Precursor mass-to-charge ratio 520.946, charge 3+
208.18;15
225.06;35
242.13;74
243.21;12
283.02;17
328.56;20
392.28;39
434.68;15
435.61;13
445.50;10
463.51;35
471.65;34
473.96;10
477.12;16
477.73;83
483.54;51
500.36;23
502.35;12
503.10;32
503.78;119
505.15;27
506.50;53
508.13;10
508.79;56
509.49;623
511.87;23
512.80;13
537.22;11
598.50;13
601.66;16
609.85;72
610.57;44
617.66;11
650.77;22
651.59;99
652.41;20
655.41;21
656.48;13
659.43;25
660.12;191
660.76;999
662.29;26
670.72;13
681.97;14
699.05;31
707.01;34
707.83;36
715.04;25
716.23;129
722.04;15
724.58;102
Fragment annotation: nothing assigned
Proposed peptide: unassigned
Precursor neutral mass: 1559.816 Da

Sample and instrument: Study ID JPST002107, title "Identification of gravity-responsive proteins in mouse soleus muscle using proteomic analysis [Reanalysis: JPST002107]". Biological source: Mus musculus. Soleus muscle proteins, apparently split into soluble and insoluble fractions, tryptic digestion, LC-MS/MS data-dependent acquisition on LTQ Orbitrap Elite; Mascot search against UniProt, 1% FDR; label-free quantification in Progenesis. Recorded for this sample: strain: C57BL/6J; material: soleus muscle; treatment: hypergravity. Peptides were produced with trypsin as the protease. The experiment used LTQ Orbitrap Elite as its mass spectrometer. Fragments were measured at unit resolution, so match them within 0.5 m/z.